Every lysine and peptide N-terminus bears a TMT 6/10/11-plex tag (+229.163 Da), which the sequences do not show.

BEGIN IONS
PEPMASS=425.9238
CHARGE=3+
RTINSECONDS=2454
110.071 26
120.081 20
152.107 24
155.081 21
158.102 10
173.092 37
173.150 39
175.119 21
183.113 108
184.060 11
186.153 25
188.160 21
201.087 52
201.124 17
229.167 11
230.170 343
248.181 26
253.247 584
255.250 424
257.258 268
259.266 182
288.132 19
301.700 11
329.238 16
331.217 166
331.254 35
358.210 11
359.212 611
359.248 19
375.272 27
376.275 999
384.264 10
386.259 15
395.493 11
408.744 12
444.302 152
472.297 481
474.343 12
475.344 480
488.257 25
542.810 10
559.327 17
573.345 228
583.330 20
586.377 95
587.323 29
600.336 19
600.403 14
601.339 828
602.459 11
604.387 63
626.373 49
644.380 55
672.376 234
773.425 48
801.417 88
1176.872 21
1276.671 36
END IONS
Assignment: ELEAEVK
Posterior probability: 98%
PTMs: only the fixed ones | Molecular formula: C51[13C]8H100N10[15N]2O18 | Monoisotopic mass: 1274.7488 Da | Intensity explained: 69% | Bonds covered: 6 of 6 | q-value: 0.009 | Measured neutral mass: 1274.750 Da | Order not fixed by the main ion series: none
Fragment matches:
173.092 → int(EA-CO)
201.087 → int(EA)
230.170 → intact tag
331.217 → a1
359.212 → b1
359.248 → y1-NH3
376.275 → y1
444.302 → a2
472.297 → b2
475.344 → y2
573.345 → a3
583.330 → b3-H2O
586.377 → y3-H2O
601.339 → b3
604.387 → y3
644.380 → a4
672.376 → b4
773.425 → a5
801.417 → b5

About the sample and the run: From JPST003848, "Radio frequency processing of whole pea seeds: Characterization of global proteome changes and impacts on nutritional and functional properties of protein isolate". organism=Lathyrus oleraceus subsp. oleraceus. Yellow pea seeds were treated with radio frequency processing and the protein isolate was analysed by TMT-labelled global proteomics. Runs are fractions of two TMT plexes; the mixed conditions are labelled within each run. Sample details: material: seed protein isolate. Proteolysis: trypsin. The measurements were made on Q Exactive.